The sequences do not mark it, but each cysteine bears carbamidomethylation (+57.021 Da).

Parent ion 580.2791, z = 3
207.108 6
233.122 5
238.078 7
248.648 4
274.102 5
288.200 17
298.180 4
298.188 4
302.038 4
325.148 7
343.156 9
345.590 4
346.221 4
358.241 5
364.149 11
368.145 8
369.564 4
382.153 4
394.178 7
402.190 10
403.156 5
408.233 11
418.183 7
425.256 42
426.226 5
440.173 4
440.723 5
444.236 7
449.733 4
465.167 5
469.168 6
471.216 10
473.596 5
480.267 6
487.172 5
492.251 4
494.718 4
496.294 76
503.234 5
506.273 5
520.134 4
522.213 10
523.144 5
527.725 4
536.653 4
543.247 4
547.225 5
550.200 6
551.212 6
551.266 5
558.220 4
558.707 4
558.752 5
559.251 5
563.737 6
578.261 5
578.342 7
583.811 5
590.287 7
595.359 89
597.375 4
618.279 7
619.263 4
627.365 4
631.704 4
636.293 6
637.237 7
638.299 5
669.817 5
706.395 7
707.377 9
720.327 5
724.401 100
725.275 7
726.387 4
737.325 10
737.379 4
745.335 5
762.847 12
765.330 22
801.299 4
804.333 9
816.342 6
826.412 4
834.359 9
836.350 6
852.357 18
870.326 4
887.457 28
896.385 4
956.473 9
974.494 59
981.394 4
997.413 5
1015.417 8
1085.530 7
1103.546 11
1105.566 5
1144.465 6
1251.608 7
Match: SKGESFESYEVAHLR [very high, 99%]
Elemental formula: C76H115N21O26; Monoisotopic mass: 1737.8322 Da; Mass error: -9.6 ppm; Intensity explained: 63%; Cleavages seen: 10 of 14; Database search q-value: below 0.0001; Stretches of unproven order: K2-E4, S5-F6, L14-R15
Interpreted peaks:
ion	m/z
y6	724.401
y5	595.359
y4	496.294
y8	974.494
y3	425.256
y7	887.457
b7	765.330
b8	852.357
y2	288.200
internal ESF	364.149
y3-NH3	408.233
y9	1103.546
b5-H2O	471.216
b4	402.190
y6-NH3	707.377
y8-H2O	956.473
b8-H2O	834.359
b9	1015.417
y7(2+)	444.236
b6-H2O	618.279
y6-H2O	706.395
y9-H2O	1085.530
y5-NH3	578.342
b10	1144.465
b6	636.293
b10-H2O(2+)	563.737
internal GES	274.102
y14(3+)	551.266
b9-H2O	997.413
y4(2+)	248.648
y14(2+)	826.412
y5(2+)	298.188
b6-NH3	619.263

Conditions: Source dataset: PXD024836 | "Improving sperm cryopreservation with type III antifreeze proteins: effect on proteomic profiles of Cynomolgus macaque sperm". Recorded for this sample: organism: Macaca fascicularis; material: sperm. Proteins were digested with trypsin. MS/MS acquired on timsTOF Pro.